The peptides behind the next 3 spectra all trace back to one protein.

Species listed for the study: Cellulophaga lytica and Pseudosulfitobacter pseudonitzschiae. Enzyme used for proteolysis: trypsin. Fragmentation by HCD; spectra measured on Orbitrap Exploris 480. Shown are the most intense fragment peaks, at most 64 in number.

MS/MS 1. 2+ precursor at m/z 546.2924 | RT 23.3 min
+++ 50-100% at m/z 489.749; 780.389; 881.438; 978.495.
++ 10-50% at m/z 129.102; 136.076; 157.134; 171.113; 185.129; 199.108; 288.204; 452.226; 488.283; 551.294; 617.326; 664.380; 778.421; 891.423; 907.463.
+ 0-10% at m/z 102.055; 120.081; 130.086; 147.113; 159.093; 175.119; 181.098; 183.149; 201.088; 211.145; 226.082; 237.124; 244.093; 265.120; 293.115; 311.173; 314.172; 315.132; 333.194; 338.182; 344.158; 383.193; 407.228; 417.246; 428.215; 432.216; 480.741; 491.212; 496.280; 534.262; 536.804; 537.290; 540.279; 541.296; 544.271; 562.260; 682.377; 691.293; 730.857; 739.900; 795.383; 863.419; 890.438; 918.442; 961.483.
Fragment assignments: {"y1": 175.119, "y2": 288.204, "y3": 417.246, "y4": 488.283, "y5": 617.326, "y6": 780.389, "y7": 881.438, "y8": 978.495, "y8++": 489.749, "b2": 211.145, "y7-H2O": 863.419, "y7-H2O++": 432.216, "y8-H2O++": 480.741, "a2": 183.149, "precursor-H2O++": 537.290, "PT-CO internal": 171.113, "PT-H2O internal": 181.098, "PT internal": 199.108, "EA internal": 201.088, "TY-CO internal": 237.124, "TY internal": 265.120, "YE internal": 293.115, "AEI internal": 314.172, "PTYE internal": 491.212, "PTYEAE internal": 691.293, "immonium E": 102.055, "immonium Y": 136.076}
Likeliest peptide: IPTYEAEIR
Confidence in the match: 0.99
Alternatives: none

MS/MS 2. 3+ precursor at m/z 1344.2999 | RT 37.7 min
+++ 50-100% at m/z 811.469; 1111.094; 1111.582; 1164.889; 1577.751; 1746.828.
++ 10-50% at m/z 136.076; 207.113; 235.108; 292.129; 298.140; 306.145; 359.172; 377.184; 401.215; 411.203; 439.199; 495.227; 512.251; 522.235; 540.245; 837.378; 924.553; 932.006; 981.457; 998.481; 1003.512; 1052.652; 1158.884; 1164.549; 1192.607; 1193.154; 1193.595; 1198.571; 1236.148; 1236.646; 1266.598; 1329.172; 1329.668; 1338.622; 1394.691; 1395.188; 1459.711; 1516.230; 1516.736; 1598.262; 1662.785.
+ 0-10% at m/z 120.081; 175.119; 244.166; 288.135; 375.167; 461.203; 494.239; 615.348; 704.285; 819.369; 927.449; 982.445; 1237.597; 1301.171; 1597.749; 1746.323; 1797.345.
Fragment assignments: {"y1": 175.119, "y3": 401.215, "y5": 615.348, "y7": 811.469, "y8": 924.553, "y9": 1052.652, "y17++": 932.006, "y20++": 1111.094, "y21++": 1192.607, "y22++": 1236.148, "y24++": 1329.172, "y25++": 1394.691, "y27++": 1516.230, "y28++": 1597.749, "y31++": 1746.323, "b2": 235.108, "b3": 292.129, "b4": 439.199, "b5": 540.245, "b8": 837.378, "b5-H2O": 522.235, "b8-H2O": 819.369, "b9-H2O": 982.445, "a2": 207.113, "a4": 411.203, "a5": 512.251, "precursor-NH3+++": 1338.622, "GFT-H2O internal": 288.135, "PAE internal": 298.140, "GFT internal": 306.145, "PNF internal": 359.172, "YPN internal": 375.167, "AGFT internal": 377.184, "PAEY internal": 461.203, "PAEYNE internal": 704.285, "immonium F": 120.081, "immonium Y": 136.076, "y22++ 13C": 1236.646, "y24++ 13C": 1329.668, "y25++ 13C": 1395.188, "y27++ 13C": 1516.736, "y28++ 13C": 1598.262}
Likeliest peptide: YAGFTPAEYNEMGESYPNFSSHDEAALKIPVTLPER
Confidence in the match: 0.99
Alternatives: none
Likely also present: ALLEEEQNAIPQDSFPVDVDAYPK/2 at m/z 1344.66, with y2 244.166, b8 927.449, b9 998.481, y9 1003.512, y14 1577.751

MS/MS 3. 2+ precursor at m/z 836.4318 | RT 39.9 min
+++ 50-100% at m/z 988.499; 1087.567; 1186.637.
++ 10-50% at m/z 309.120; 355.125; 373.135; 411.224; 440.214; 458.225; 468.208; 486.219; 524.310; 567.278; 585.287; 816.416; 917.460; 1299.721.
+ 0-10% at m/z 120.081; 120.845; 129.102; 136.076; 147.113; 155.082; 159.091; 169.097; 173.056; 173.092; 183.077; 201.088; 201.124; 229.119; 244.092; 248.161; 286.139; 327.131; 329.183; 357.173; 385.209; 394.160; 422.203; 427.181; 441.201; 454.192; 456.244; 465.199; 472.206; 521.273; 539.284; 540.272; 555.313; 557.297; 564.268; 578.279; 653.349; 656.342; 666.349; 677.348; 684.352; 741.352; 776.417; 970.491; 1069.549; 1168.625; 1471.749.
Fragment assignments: {"y1": 147.113, "y2": 248.161, "y3": 411.224, "y4": 524.310, "y5": 653.349, "y6": 816.416, "y7": 917.460, "y8": 988.499, "y9": 1087.567, "y10": 1186.637, "y11": 1299.721, "b2": 201.088, "b4": 373.135, "b5": 486.219, "b6": 585.287, "b7": 684.352, "y1-H2O": 129.102, "y8-H2O": 970.491, "y9-H2O": 1069.549, "y10-H2O": 1168.625, "b2-H2O": 183.077, "b4-H2O": 355.125, "b5-H2O": 468.208, "b6-H2O": 567.278, "b7-H2O": 666.349, "a2": 173.092, "a5": 458.225, "a6": 557.297, "GD internal": 173.056, "DI-CO internal": 201.124, "DI internal": 229.119, "AGD internal": 244.092, "GDI internal": 286.139, "GDIV internal": 385.209, "TYE internal": 394.160, "ATYE internal": 465.199, "immonium Y": 136.076}
Likeliest peptide: EAGDIVVATYELYTK
Confidence in the match: 0.99
Alternatives: none

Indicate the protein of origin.
DUF5017 domain-containing protein (Celly_1083, F0REV7, Cellulophaga lytica).

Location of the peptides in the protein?
IPTYEAEIR (108-116), YAGFTPAEYNEMGESYPNFSSHDEAALKIPVTLPER (185-220), EAGDIVVATYELYTK (227-241).

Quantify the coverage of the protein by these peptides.
16% coverage, from 60 of 377 residues.